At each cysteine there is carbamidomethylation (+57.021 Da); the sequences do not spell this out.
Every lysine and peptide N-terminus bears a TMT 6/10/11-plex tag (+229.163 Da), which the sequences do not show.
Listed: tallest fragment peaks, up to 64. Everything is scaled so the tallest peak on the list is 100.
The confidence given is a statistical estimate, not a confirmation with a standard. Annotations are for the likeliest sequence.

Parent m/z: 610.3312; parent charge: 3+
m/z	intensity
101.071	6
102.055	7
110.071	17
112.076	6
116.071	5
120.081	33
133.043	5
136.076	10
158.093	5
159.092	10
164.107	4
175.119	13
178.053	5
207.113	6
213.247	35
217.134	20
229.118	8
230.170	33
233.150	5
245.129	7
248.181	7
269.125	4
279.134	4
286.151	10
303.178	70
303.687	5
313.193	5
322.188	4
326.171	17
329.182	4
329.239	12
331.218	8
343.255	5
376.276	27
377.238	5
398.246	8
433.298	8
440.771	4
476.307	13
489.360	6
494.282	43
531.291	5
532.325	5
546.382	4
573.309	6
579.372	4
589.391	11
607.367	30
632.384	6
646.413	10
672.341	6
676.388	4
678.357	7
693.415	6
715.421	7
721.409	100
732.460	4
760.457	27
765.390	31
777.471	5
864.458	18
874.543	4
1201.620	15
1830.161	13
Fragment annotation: 101.07 is Q immonium, 120.08 is F immonium, 136.08 is Y immonium, 158.09 is y1-NH3, 175.12 is y1, 217.13 is internal PF-CO, 229.12 is internal ID, 230.17 is intact tag, 245.13 is internal PF, 286.15 is y2-NH3, 303.18 is y2, 331.22 is b1, 494.28 is b2, 531.29 is y4, 579.37 is a3, 607.37 is b3, 678.36 is y5, 693.42 is a4, 721.41 is b4, 765.39 is y6, 864.46 is y7
What it could be:
#1 TYINPFVSFIDQR | low, 60%
#2 TYINPFVSFLDQR | low, 40%

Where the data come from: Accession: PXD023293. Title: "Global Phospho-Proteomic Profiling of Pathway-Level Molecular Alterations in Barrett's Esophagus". Origin (species): Homo sapiens. Recorded for this sample: material: esophageal biopsy; multiplexed: Barrett's esophagus, paired adjacent normal and non-Barrett's control biopsies. For digestion, trypsin was used. Instrument: Q Exactive HF-X. Fragments with a clear isotope pattern were recalculated as singly charged ions.